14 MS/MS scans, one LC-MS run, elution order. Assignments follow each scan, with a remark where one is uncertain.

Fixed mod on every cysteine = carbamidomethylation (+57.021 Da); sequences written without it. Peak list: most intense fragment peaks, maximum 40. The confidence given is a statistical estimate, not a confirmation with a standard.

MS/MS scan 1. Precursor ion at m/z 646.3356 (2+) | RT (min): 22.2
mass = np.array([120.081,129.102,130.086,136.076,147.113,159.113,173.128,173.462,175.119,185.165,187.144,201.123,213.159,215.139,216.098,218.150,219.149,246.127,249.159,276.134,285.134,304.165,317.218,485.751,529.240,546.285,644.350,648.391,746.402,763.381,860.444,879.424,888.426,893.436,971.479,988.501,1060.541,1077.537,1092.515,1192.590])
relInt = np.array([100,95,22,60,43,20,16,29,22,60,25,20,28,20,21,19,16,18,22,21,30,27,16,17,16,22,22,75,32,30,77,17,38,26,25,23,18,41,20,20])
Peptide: unknown

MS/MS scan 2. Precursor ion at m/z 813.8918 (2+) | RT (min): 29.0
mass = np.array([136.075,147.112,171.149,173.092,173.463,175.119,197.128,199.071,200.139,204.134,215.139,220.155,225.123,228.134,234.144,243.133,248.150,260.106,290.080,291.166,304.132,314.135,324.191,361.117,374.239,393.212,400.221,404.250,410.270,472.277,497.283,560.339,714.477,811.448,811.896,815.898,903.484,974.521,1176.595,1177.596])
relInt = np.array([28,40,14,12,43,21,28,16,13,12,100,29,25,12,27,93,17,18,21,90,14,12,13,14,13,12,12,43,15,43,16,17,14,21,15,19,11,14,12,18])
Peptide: ELVCEAQNTGVIGSK + a sodium ion in place of a proton (+21.982 Da) (site open) - 0.90
Fragment matches: 147.112: y1, 215.139: a2, 225.123: b2-H2O, 234.144: y2, 243.133: b2, 260.106: VC internal, 291.166: y3, 324.191: b3-H2O, 404.250: y4, 560.339: y6, 903.484: y9, 974.521: y10

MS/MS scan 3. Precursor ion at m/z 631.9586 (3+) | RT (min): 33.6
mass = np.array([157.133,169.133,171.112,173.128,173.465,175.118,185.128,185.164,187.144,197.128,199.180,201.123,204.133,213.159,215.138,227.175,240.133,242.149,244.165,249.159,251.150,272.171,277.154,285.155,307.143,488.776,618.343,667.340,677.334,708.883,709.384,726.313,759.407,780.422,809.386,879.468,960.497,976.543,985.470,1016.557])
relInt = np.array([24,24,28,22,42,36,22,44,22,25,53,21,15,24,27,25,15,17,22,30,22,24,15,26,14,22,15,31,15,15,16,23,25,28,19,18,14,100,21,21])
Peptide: ILDTPGHQDFSEDTYR - 0.20 / LLDTPGHQDFSEDTYR - 0.20
Fragment matches for the first candidate: 175.118: y1, 199.180: a2, 227.175: b2, 726.313: y12^2+

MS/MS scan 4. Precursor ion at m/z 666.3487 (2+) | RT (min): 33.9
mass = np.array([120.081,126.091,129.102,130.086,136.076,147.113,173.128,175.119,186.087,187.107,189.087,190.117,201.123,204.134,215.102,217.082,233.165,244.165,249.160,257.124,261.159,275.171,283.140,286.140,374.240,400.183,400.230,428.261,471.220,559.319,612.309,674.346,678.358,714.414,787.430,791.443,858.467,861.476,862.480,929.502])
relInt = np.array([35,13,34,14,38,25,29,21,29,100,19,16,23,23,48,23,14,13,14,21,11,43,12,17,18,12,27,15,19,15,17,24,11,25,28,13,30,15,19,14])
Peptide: DVANAAIDNAVAGK isolated at M+3 - 0.99
Fragment matches: 129.102: y1-H2O, 130.086: y1-NH3, 147.113: y1, 186.087: AN internal, 187.107: a2, 204.134: y2, 215.102: b2, 257.124: ANA internal, 275.171: y3, 286.140: b3, 374.240: y4, 400.183: b4, 471.220: b5, 559.319: y6, 674.346: y7, 787.430: y8, 858.467: y9, 929.502: y10

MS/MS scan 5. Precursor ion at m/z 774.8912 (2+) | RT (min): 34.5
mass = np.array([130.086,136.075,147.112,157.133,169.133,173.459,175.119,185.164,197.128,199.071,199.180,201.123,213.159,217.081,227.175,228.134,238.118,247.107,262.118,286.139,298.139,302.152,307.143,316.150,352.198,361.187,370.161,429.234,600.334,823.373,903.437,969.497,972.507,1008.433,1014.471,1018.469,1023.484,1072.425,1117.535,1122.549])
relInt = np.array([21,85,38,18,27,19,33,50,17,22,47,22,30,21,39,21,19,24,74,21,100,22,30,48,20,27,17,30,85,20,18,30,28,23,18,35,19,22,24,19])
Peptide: DTVLVDSTDPVQEK isolated at M+3 - 0.99
Fragment matches: 130.086: y1-NH3, 147.112: y1, 199.071: b2-H2O, 217.081: b2, 298.139: b3-H2O, 316.150: b3, 429.234: b4, 600.334: y5, 903.437: y8, 1018.469: y9, 1117.535: y10

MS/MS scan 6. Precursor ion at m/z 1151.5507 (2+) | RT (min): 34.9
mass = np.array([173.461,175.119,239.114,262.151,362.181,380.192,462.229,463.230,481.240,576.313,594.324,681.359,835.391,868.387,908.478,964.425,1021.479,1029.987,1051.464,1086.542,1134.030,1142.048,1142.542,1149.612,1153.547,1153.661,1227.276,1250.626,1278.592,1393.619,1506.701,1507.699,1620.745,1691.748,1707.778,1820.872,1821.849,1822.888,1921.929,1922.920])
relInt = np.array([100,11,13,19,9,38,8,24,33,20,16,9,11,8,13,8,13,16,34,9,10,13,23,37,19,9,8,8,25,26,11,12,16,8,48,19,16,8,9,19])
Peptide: LEHTINNLGVTTEN[Deamidated]MTAAESR - 0.30 / LEHTINN[Deamidated]LGVTTENMTAAESR - 0.25 / LEHTIN[Deamidated]NLGVTTENMTAAESR - 0.25
Fragment matches for the first candidate: 175.119: y1, 262.151: y2, 362.181: b3-H2O, 380.192: b3, 462.229: y4, 463.230: b4-H2O, 481.240: b4, 576.313: b5-H2O, 594.324: b5, 1021.479: y19-H2O^2+, 1142.542: prec-H2O^2+, 1691.748: y16-NH3, 1821.849: y17, 1922.920: y18

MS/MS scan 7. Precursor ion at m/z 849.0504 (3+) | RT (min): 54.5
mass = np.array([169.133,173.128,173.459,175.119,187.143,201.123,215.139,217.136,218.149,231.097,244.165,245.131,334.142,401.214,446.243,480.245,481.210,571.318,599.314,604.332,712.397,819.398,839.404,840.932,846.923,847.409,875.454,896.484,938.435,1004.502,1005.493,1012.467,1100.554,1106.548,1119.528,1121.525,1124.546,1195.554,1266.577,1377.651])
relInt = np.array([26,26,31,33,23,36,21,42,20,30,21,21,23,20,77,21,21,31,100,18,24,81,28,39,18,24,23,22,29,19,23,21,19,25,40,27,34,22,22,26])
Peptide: EGTYHIM[Oxidation]TFVAENSEPVDEFGR isolated at M+1 - 0.50
Fragment matches: 175.119: y1, 819.398: y7, 1195.554: b10, 1266.577: b11

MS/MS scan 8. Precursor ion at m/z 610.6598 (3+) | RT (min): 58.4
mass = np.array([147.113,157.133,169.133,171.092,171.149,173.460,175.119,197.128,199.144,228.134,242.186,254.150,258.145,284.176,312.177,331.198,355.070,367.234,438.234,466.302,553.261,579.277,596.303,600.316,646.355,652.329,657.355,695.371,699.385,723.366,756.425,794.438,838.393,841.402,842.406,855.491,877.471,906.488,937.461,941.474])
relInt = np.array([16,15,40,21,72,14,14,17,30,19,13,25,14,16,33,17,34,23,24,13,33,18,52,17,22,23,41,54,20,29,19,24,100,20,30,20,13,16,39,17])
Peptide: VVPVN[Deamidated]GLNVVDAVDYQK - 0.75 / VVPVNGLN[Deamidated]VVDAVDYQK - 0.15
Fragment matches for the first candidate: 147.113: y1, 171.149: a2, 199.144: b2, 258.145: y2-NH3, 438.234: y3, 553.261: y4, 596.303: PVN[Deamidated]GLN internal, 652.329: y5, 723.366: y6, 794.438: b8, 838.393: y7, 937.461: y8

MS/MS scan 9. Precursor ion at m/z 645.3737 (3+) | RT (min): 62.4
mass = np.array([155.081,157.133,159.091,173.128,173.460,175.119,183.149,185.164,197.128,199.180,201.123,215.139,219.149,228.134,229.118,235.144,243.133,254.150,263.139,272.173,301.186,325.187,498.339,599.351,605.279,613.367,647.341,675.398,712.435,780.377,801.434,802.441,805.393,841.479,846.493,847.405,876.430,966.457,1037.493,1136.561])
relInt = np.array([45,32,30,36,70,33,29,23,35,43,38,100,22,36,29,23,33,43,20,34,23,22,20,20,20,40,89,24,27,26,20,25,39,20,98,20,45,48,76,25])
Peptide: DINQIRPLAAEVDLIPR isolated at M+1 - 0.85
Fragment matches: 175.119: y1, 201.123: a2, 229.118: b2, 272.173: y2, 498.339: y4, 613.367: y5, 675.398: y12^2+, 712.435: y6, 841.479: y7

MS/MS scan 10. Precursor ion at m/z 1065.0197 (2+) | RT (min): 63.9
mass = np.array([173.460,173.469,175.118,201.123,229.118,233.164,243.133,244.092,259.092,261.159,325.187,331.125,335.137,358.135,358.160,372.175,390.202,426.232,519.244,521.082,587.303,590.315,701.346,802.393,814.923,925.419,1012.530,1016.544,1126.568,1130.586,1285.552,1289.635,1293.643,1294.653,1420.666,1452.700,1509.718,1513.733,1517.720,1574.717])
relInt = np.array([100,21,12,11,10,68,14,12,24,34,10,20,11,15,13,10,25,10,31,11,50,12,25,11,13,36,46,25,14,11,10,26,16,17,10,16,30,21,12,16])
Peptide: FIEEVGYYNPLTNPDEVK isolated at M+2 - 0.99
Fragment matches: 201.123: EV-CO internal, 229.118: EV internal, 233.164: a2, 243.133: IE internal, 259.092: EE internal, 261.159: b2, 325.187: NPL internal, 358.160: EEV internal, 372.175: IEE internal, 390.202: b3, 426.232: NPLT internal, 519.244: b4, 587.303: y5, 701.346: y6, 802.393: y7, 925.419: y16-NH3^2+, 1012.530: y9, 1126.568: y10, 1289.635: y11, 1452.700: y12, 1509.718: y13

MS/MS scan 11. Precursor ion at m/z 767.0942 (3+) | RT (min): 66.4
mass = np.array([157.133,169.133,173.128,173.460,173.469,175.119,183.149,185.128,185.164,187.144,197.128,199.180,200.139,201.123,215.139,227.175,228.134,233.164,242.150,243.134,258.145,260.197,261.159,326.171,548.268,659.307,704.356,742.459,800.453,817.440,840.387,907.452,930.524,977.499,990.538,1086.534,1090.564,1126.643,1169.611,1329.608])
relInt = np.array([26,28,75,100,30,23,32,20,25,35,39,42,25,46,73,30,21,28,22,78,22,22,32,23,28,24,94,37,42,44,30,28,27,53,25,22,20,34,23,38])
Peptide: SILLTAQEMNAPVILGVSEGAGK isolated at M+1 - 0.85
Fragment matches: 173.128: a2, 201.123: b2, 258.145: y3-NH3, 548.268: y6, 704.356: y8, 817.440: y9, 930.524: y10, 1126.643: y12

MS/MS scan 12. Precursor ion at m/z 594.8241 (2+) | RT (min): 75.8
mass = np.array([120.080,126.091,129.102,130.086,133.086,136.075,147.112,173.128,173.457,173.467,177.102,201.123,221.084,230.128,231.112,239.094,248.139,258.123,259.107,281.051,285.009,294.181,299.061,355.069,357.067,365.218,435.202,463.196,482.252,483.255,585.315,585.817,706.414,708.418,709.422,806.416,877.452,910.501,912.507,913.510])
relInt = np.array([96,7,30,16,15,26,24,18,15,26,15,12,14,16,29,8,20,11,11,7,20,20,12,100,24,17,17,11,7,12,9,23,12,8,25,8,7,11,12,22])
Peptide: QFGFLLDAFK isolated at M+3 - 0.99
Fragment matches: 120.080: imm F, 129.102: y1-H2O, 130.086: y1-NH3, 147.112: y1, 248.139: a2, 258.123: b2-H2O, 259.107: b2-NH3, 294.181: y2, 365.218: y3, 463.196: b4-NH3, 706.414: y6, 910.501: y8

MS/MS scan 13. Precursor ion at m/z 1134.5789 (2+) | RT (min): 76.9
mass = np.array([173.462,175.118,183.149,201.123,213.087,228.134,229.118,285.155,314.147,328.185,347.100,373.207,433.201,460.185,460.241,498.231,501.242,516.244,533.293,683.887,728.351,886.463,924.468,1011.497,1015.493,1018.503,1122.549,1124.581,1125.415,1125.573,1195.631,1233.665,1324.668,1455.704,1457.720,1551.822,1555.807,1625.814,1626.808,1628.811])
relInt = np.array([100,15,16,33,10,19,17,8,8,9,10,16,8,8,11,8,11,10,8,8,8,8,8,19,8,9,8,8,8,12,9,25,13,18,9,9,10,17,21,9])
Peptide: DIVQGQGLMEAISYSLTSPEK isolated at M+2 - 0.90
Fragment matches: 201.123: a2, 229.118: b2, 285.155: VQG internal, 314.147: QGQ internal, 328.185: b3, 373.207: y3, 460.241: y4, 728.351: y13^2+, 924.468: y8, 1011.497: y9, 1124.581: y10, 1195.631: y11, 1324.668: y12, 1455.704: y13, 1625.814: y15, 1626.808: y15 13C

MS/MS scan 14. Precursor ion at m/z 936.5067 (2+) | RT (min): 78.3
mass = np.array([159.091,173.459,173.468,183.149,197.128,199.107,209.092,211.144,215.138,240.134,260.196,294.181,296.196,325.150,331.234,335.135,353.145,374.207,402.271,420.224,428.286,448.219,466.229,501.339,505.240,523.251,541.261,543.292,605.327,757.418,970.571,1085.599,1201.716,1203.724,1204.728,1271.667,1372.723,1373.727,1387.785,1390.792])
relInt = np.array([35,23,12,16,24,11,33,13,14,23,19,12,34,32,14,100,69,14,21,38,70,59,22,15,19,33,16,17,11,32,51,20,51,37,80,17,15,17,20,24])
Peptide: EPGAQGEPLYLDVVAALK isolated at M+2 - 0.90
Fragment matches: 199.107: a2, 209.092: b2-H2O, 260.196: y2, 331.234: y3, 402.271: y4, 501.339: y5, 1201.716: y11, 1387.785: y13

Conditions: The peptides result from digestion with trypsin. Data were collected with HCD fragmentation on Orbitrap Fusion.